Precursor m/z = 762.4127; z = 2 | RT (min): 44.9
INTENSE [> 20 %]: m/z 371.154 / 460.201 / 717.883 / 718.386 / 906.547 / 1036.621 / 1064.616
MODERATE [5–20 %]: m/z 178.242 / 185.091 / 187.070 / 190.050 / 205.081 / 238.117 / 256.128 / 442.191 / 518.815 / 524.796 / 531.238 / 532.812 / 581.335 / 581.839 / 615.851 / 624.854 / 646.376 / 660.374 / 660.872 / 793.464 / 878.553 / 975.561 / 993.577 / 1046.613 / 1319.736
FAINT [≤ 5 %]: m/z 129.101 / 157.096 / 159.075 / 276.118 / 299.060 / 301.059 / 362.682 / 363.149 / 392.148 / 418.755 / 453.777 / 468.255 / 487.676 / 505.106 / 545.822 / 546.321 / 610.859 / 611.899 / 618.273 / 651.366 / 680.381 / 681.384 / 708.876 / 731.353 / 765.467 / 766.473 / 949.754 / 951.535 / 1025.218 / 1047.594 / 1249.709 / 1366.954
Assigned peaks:
205.081	y2 +DA
276.118	y3 +A
363.149	y4 +S
460.201	y5 +P
531.238	y6 +A
618.273	y7 +S
731.353	y8 +I
680.381	b7
793.464	b8 +I
906.547	b9 +I
453.777	b9++
993.577	b10 +S
1064.616	b11 +A
532.812	b11++
624.854	b13++ +PS
1319.736	b14 +A
660.374	b14++
717.883	b15++ +D
187.070	y2-H2O
442.191	y5-H2O
975.561	b10-H2O
1046.613	b11-H2O
1047.594	b11-NH3
615.851	b13-H2O++
651.366	b14-H2O++
708.876	b15-H2O++
765.467	a8
878.553	a9
1036.621	a11
157.096	internal PS-CO
159.075	internal SA
185.091	internal PS
238.117	internal SAP-H2O
256.128	internal SAP
371.154	internal PSAD
660.872	b14++ iso1
718.386	b15++ iso1
Ranking:
1. [Gln->pyro-Glu]-QGGAKRVIISAPSADA	0.99
Chemical formula: C65H110N20O22
Precursor error: +0.3 ppm
Share of listed intensity explained: 83%
Bond coverage: 9 of 15
Protein: Glyceraldehyde-3-phosphate dehydrogenase (GAPDH, P04406)
Position in protein: 113-128
Protein's organism: Homo sapiens

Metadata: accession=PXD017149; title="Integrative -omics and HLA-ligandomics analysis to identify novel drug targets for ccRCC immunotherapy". This one is from Homo sapiens. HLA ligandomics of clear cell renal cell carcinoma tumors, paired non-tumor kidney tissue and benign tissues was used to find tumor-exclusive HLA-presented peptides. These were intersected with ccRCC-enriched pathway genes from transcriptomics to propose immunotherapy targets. The peptides were analyzed without enzymatic digestion. The peptide ions were fragmented by HCD; the mass spectrometer was LTQ Orbitrap.